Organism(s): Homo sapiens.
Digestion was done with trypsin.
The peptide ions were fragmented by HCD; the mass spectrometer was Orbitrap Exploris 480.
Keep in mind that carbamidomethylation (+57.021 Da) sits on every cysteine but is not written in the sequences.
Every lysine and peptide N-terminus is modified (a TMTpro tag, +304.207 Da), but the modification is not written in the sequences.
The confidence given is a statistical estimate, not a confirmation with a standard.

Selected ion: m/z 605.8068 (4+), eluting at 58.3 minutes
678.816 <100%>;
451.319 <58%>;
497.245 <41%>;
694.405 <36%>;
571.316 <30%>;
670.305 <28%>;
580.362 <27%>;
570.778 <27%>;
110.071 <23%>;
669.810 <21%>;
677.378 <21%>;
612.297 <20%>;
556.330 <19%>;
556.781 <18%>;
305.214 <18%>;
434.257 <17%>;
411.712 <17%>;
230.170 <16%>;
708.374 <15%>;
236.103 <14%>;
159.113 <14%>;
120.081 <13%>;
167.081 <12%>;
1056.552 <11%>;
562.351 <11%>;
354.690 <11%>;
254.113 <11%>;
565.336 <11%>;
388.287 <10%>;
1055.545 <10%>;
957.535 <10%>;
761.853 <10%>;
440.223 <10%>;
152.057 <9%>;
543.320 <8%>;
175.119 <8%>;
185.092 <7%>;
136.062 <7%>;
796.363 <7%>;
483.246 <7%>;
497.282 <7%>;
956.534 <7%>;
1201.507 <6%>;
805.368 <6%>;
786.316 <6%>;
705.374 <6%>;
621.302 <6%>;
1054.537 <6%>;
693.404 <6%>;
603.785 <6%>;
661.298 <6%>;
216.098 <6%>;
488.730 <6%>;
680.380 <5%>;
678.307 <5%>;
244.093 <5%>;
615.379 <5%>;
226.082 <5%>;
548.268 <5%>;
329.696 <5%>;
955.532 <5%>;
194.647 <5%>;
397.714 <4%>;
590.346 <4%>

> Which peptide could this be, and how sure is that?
{"EHHNGNFTDPSSVNEK": 0.99}

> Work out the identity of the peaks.
imm. H at 110.071 | imm. F at 120.081 | int. PS-H2O at 167.081 | int. PS at 185.092 | int. NE-CO at 216.098 | int. NE-H2O at 226.082 | int. NE at 244.093 | tag ion at 305.214 | b3^2 at 354.690 | b4^2 at 411.712 | b1 at 434.257 | b5^2 at 440.223 | y1 at 451.319 | b6-NH3^2 at 488.730 | b6^2 at 497.245 | a2 at 543.320 | y2-H2O at 562.351 | b7^2 at 570.778 | b2 at 571.316 | y2 at 580.362 | b8-H2O^2 at 612.297 | b8^2 at 621.302 | b9-H2O^2 at 669.810 | b9-NH3^2 at 670.305 | y3-NH3 at 677.378 | b9^2 at 678.816 | a3 at 680.380 | y3 at 694.405 | b3 at 708.374 | b11-H2O^2 at 761.853 | b12-H2O^2 at 805.368

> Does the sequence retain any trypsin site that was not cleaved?
None present.

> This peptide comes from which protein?
Vacuole membrane protein 1 (VMP1, Q96GC9), residues 18 to 33.